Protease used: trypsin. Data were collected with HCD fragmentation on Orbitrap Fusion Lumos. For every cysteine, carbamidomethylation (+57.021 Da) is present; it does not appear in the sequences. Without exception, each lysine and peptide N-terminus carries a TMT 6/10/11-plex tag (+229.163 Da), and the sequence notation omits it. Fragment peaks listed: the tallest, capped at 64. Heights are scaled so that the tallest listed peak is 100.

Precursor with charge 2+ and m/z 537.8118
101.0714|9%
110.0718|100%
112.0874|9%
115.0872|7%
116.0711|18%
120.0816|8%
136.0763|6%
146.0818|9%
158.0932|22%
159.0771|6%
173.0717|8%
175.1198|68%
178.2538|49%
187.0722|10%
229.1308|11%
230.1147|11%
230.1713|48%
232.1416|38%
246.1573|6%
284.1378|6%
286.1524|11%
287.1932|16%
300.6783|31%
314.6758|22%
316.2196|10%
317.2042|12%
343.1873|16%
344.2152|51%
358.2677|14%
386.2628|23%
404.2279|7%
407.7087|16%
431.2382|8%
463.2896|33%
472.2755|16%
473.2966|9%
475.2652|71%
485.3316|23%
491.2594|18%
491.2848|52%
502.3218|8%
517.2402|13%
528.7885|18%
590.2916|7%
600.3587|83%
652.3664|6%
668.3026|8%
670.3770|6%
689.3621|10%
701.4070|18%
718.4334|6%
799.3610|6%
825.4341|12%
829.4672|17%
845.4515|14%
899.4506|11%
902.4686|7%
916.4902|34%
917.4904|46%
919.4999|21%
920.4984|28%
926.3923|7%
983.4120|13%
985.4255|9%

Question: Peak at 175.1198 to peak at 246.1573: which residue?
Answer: Spacing 71.0375 -> alanine (A), residue mass 71.0371.

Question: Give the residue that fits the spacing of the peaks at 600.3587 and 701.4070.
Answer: With a residue mass of 101.0477, threonine (T) matches the gap of 101.0483.

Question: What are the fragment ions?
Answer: [(175.1198, "y(1) +R"), (246.1573, "y(2) +A"), (475.2652, "y(4) +TQ"), (590.2916, "y(5) +D"), (689.3621, "y(6) +V"), (287.1932, "b(1) +G"), (386.2628, "b(2) +V"), (485.3316, "b(3) +V"), (600.3587, "b(4) +D"), (701.4070, "b(5) +T"), (829.4672, "b(6) +Q"), (158.0932, "y(1)-NH3"), (229.1308, "y(2)-NH3"), (358.2677, "a(2)"), (101.0714, "Imm-Q"), (112.0874, "Imm-R-NH3"), (230.1713, "intact tag")]

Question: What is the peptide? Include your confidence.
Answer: GVVDTQAR (prob. 99%)